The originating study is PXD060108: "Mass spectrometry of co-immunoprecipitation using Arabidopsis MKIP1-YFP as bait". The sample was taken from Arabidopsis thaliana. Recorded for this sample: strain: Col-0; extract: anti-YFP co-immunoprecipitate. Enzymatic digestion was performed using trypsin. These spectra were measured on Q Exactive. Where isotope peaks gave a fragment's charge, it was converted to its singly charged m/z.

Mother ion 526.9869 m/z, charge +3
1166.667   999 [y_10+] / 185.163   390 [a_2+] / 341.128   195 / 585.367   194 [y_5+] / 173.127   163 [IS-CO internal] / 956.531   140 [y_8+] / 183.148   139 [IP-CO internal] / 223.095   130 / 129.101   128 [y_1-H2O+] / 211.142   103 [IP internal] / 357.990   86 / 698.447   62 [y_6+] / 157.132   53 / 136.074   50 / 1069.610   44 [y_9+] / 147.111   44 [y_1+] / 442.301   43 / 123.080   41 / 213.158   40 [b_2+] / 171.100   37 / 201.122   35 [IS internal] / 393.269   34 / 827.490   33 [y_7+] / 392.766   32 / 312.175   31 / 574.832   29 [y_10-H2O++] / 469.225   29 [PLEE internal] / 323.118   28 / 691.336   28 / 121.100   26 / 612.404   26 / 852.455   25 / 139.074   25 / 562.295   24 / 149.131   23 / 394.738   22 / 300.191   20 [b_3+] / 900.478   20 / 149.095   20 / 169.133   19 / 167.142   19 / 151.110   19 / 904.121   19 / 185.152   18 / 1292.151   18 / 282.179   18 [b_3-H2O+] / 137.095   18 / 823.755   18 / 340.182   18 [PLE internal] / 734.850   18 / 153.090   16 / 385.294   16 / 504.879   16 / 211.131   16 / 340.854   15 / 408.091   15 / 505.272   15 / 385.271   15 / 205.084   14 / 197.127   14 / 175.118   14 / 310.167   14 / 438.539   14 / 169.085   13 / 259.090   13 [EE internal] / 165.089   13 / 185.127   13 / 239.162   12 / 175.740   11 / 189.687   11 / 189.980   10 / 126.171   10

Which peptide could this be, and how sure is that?
VISIPLEELPNKVK
Conf.: very high

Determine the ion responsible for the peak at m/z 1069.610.
That peak, m/z 1069.610, is y_9+: the last 9 residues (LEELPNKVK), charge 1+.

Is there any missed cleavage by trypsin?
1, namely after K12.